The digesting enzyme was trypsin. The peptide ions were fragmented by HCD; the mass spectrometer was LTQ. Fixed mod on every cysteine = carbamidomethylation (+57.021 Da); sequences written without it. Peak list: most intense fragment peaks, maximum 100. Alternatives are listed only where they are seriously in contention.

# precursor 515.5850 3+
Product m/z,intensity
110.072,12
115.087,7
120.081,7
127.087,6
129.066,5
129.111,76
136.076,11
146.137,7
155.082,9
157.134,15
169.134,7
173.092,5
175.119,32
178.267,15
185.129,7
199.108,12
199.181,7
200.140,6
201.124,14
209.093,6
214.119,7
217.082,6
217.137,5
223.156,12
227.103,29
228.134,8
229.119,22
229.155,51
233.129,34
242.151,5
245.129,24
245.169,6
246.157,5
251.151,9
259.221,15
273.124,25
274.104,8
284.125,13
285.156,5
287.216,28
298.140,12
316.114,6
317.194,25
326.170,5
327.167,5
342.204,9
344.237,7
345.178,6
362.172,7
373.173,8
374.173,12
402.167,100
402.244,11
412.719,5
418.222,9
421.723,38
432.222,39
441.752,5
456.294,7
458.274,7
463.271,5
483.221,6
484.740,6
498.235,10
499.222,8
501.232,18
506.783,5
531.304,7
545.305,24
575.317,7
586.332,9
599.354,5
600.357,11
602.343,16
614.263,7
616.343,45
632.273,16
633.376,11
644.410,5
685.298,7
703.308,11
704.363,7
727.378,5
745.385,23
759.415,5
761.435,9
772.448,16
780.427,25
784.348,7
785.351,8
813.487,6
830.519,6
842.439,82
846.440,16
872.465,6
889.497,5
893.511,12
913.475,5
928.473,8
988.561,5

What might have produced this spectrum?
{"TDGVQMAPEAIDAAR": "99%"}

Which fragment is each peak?
175.119	y1
217.082	b2
246.157	y2
274.104	b3
285.156	internal-GVQ
298.140	internal-APE
317.194	y3
345.178	a4
373.173	b4
412.719	y8-H2O²⁺
421.723	y8²⁺
432.222	y4
483.221	b5-H2O
501.232	b5
545.305	y5
614.263	b6-H2O
616.343	y6
632.273	b6
685.298	b7-H2O
703.308	b7
727.378	y7-H2O
745.385	y7
842.439	y8
913.475	y9

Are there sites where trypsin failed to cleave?
Zero.

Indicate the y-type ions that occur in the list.
y1, y2, y3, y4, y5, y6, y7, y8 and y9.

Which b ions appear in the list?
b2, b3, b4, b5, b6 and b7.

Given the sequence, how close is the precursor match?
The mass error is +2.0 ppm, as the calculated m/z is 515.5840.